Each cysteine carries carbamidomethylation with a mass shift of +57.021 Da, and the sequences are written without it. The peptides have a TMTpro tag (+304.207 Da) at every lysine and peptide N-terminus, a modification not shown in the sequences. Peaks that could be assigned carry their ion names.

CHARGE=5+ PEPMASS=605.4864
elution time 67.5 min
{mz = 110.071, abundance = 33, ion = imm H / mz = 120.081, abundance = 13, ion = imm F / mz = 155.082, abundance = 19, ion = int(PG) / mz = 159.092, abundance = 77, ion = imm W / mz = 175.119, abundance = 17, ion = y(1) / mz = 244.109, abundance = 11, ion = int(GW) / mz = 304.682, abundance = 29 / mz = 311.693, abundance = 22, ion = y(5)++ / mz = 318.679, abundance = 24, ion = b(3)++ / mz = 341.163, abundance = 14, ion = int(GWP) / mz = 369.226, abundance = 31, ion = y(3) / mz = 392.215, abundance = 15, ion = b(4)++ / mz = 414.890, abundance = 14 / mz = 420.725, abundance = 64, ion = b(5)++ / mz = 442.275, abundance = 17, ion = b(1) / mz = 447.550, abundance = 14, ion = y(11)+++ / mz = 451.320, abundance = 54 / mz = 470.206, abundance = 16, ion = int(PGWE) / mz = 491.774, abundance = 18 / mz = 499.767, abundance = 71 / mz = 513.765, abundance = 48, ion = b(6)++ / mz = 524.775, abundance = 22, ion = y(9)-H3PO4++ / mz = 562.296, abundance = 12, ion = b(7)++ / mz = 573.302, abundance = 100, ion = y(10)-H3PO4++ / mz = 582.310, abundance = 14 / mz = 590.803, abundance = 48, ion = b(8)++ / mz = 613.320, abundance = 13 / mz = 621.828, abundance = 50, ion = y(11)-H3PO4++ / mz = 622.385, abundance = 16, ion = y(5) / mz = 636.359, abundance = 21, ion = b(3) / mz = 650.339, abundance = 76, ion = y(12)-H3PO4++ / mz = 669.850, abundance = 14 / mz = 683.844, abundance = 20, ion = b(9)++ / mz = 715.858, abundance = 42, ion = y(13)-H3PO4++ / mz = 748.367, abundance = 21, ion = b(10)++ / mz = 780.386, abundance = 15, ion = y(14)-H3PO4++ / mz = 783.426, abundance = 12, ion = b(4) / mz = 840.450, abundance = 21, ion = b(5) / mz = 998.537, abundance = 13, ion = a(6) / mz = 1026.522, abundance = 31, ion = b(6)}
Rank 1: HGHFGWPGWEMGPPGNWS[+79.9663]PRPPR
Confidence: confident
Mass error: +1.1 ppm; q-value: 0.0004; From protein: Sequestosome-1 (SQSTM1, Q13501); Species: Homo sapiens; Observed mass: 3022.396 Da

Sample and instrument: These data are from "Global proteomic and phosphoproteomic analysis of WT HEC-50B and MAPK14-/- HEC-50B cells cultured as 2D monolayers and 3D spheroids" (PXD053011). The sample material stems from Homo sapiens. Recorded for this sample: strain: HEC-50B; material: cells; time: 12 days culture; extract: phosphopeptides (Fe-NTA enrichment); mixed conditions: wild type and MAPK14 knockout, 2D monolayer and 3D spheroid; fraction: 2. Digestion: trypsin. The instrument in this experiment was Orbitrap Exploris 480; ions were fragmented by HCD.